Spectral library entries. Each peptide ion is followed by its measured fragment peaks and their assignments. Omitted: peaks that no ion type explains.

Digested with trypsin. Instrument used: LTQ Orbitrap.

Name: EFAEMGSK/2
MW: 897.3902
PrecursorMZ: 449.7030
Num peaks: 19
120.081 62 F immonium
129.102 39 y(1)-H2O
130.086 20 y(1)-NH3
147.113 33 y(1)
173.094 16 AE-CO internal
201.088 35 AE internal
216.136 11 y(2)-H2O
234.146 35 y(2)
249.124 47 a(2)
259.107 12 b(2)-H2O
273.158 8 y(3)-H2O
291.167 77 y(3)
330.147 14 b(3)-H2O
404.194 9 y(4)-H2O
422.208 100 y(4)
533.238 31 y(5)-H2O
551.249 43 y(5)
622.290 95 y(6)
769.359 9 y(7)
Confidence: very strong, 99%

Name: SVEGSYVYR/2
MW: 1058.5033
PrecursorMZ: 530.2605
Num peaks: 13
136.076 11 Y immonium
158.093 3 y(1)-NH3
159.113 100 a(2)
175.119 14 y(1)
187.108 23 b(2)
308.124 3 GSY internal
321.157 8 y(2)-NH3
338.183 16 y(2)
600.314 10 y(4)
687.347 9 y(5)
744.370 49 y(6)
855.398 14 y(7)-H2O
873.411 94 y(7)
Confidence: very strong, 99%

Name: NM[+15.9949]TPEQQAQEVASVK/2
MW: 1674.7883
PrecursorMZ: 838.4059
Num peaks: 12
147.113 29 y(1)
245.061 27 b(2)-NH3
262.086 100 b(2)
333.216 24 y(3)
363.138 22 b(3)
632.357 19 y(6)
743.405 17 y(7)-NH3
831.465 23 y(8)
1087.562 23 y(10)
1216.608 22 y(11)
1296.652 20 y(12)-NH3
1313.676 91 y(12)
Confidence: very strong, 99%